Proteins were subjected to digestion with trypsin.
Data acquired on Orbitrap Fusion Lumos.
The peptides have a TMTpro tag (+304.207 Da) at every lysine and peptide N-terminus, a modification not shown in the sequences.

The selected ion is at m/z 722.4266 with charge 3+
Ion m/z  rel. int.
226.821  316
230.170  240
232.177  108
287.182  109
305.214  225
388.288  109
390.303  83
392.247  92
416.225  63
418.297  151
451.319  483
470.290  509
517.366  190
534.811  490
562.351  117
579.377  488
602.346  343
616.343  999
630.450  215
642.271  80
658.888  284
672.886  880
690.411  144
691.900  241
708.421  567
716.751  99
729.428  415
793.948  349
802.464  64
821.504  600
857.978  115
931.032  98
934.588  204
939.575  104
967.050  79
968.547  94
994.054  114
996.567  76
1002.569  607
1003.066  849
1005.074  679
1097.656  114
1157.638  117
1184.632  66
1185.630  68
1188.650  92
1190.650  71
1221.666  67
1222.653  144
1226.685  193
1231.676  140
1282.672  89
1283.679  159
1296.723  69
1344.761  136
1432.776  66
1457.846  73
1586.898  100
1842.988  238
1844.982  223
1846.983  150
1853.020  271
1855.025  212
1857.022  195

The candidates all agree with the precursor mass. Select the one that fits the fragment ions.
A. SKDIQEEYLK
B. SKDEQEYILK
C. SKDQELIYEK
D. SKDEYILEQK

D = SKDEYILEQK.

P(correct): 99%
Labelled peaks: y1 (451.319) | y2 (579.377) | y3 (708.421) | y4 (821.504) | y5 (934.588) | y6 (1097.656) | y7 (1226.685) | b1 (392.247) | b3 (939.575) | b3^2 (470.290) | b4^2 (534.811) | b5 (1231.676) | b5^2 (616.343) | b6 (1344.761) | b6^2 (672.886) | b7 (1457.846) | b7^2 (729.428) | b8 (1586.898) | b8^2 (793.948) | b9^2 (857.978) | y2-17 (562.351) | y3-18 (690.411) | p-17^3 (716.751) | cleaved tag (305.214)